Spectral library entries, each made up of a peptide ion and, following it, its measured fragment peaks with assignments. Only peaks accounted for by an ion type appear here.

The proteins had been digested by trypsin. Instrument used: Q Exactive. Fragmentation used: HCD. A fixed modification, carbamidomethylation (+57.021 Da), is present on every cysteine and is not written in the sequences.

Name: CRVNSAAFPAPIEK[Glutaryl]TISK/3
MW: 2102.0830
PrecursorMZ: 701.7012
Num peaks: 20
147.111 9 y1
234.143 11 y2
344.662 8 b6(2+)
448.273 6 y4
502.246 12 b9(2+)
515.298 51 y8(2+)
599.344 9 y10(2+)
617.278 8 b5
673.375 6 y5-NH3
688.316 23 b6
690.412 9 y5
731.355 20 a7
759.351 100 b7
819.450 16 y6
878.423 40 a8
906.418 89 b8
1029.589 71 y8
1046.513 15 a10
1074.513 19 b10
1197.679 42 y10
Estimated probability: 85%